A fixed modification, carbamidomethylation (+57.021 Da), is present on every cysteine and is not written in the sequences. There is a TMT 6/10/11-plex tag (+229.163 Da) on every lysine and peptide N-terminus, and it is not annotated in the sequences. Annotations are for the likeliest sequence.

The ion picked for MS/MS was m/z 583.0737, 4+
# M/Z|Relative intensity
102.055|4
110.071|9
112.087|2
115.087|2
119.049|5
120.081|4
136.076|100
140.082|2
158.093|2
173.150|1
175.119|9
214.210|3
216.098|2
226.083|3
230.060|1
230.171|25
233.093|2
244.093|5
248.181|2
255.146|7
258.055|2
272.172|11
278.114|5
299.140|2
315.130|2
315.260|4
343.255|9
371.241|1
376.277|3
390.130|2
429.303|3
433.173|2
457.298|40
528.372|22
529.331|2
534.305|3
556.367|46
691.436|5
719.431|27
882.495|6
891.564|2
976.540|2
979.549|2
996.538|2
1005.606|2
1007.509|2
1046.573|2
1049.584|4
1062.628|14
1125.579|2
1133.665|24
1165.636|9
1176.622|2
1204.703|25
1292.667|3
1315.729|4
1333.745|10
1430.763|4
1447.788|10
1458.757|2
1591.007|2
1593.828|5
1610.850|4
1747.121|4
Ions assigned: 175.119 [y1]; 272.172 [y2]; 371.241 [y3]; 534.305 [y4]; 891.564 [y5]; 1005.606 [y6]; 1062.628 [y7]; 1133.665 [y8]; 1204.703 [y9]; 1333.745 [y10]; 1447.788 [y11]; 1610.850 [y12]; 343.255 [b1]; 457.298 [b2]; 556.367 [b3]; 719.431 [b4]; 882.495 [b5]; 996.538 [b6]; 1125.579 [b7]; 158.093 [y1-17]; 255.146 [y2-17]; 1315.729 [y10-18]; 1430.763 [y11-17]; 1593.828 [y12-17]; 315.260 [a1]; 429.303 [a2]; 528.372 [a3]; 691.436 [a4]; 216.098 [int(NE-28)]; 226.083 [int(NE-18)]; 244.093 [int(NE)]; 278.114 [int(YN)]; 315.130 [int(NEA)]; 529.331 [int(GNK)]; 102.055 [imm(E)]; 112.087 [imm(R-17)]; 136.076 [imm(Y)]; 230.171 [tag ion]
Top hit: INVYYNEAAGNKYVPR
Reliability: 99%
Elemental formula: C101[13C]8H167N25[15N]2O29; Calculated monoisotopic mass: 2328.2632 Da; Explained intensity: 86%; Taxon: Homo sapiens; Observed mass: 2328.266 Da

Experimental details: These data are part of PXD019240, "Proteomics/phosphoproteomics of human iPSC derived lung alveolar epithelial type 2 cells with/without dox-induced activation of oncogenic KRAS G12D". Organism of origin: Homo sapiens. Proteolysis was carried out with trypsin. Instrument | Q Exactive HF-X. Fragment peaks have been charge-reduced to 1+ wherever their charge could be determined.